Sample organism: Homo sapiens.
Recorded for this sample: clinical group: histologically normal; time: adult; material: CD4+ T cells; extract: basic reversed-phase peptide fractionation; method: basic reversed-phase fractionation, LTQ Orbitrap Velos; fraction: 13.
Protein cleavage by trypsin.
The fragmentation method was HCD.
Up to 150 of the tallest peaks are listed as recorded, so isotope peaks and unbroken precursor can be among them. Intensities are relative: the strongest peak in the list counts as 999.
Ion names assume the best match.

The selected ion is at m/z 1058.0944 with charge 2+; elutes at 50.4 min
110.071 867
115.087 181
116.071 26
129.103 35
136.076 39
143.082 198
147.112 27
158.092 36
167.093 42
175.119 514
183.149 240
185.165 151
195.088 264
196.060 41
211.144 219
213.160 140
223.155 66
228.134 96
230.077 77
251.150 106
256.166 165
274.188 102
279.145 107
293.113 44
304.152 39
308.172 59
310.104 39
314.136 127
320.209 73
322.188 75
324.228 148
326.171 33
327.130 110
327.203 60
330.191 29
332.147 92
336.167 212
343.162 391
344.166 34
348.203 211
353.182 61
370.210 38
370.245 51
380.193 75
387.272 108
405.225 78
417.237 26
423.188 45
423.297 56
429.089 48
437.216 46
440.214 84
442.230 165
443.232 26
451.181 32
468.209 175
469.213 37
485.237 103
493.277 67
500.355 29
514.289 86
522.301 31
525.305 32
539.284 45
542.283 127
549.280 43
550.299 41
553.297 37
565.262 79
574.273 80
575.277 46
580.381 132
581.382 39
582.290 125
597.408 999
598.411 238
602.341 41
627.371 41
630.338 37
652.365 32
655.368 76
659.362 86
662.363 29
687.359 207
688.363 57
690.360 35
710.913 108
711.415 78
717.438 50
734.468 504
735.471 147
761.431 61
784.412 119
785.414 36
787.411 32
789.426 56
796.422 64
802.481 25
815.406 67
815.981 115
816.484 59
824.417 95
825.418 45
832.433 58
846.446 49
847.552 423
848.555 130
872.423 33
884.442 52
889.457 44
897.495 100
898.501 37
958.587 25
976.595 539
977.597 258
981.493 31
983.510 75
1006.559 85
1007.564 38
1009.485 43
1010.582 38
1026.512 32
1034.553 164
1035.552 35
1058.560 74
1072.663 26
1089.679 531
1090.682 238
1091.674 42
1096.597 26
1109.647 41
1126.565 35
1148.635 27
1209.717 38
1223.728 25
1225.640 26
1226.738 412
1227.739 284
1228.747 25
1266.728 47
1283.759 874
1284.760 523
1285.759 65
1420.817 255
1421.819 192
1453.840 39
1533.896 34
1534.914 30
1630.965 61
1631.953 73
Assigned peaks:
110.071 Imm-H
115.087 a1
143.082 b1
158.092 y1-NH3
167.093 int. HG-CO
175.119 y1
183.149 int. PI-CO
185.165 int. LV-CO
195.088 int. HG
211.144 int. PI
213.160 int. LV
223.155 int. IH-CO
228.134 int. IN
230.077 int. ND
251.150 int. IH
256.166 b2
274.188 y2
308.172 int. IHG
324.228 int. PLL
326.171 int. DPI
327.130 int. NDP
332.147 int. HGH
343.162 int. IND
344.166 int. IND isotope
348.203 int. PIH
353.182 b3-NH3
370.210 b3
370.245 y3-NH3
380.193 int. HIE
387.272 y3
405.225 int. PIHG
423.297 int. PLLV
437.216 int. GHIE
440.214 int. INDP
468.209 b4-NH3
469.213 b4-NH3 isotope
485.237 b4
493.277 int. HIEL
500.355 y4
542.283 int. PIHGH
565.262 b5-NH3
580.381 y5-NH3
581.382 y5-NH3 isotope
582.290 b5
597.408 y5
598.411 y5 isotope
655.368 int. PIHGHI
710.913 y12++
711.415 y12++ isotope
717.438 y6-NH3
734.468 y6
735.471 y6 isotope
815.406 b7-NH3
815.981 y14++
816.484 y14++ isotope
832.433 b7
847.552 y7
848.555 y7 isotope
872.423 b8-NH3
889.457 b8
958.587 y8-H2O
976.595 y8
977.597 y8 isotope
1009.485 b9-NH3
1026.512 b9
1089.679 y9
1090.682 y9 isotope
1209.717 y10-NH3
1226.738 y10
1227.739 y10 isotope
1228.747 y10 2nd isotope
1266.728 y11-NH3
1283.759 y11
1284.760 y11 isotope
1285.759 y11 2nd isotope
1420.817 y12
1421.819 y12 isotope
1533.896 y13
1630.965 y14
Candidate sequences:
* [+43.0058]-VINDPIHGHIELHPLLVR	99%
Modified residues: carbamylation on the N-terminus | Monoisotopic mass: 2114.1749 Da | Mass error: -0.3 ppm | Matched intensity: 77% | From protein: Deoxynucleoside triphosphate triphosphohydrolase SAMHD1 (SAMHD1, Q9Y3Z3) | Protein positions: 117-134 | Stretches of unproven order: none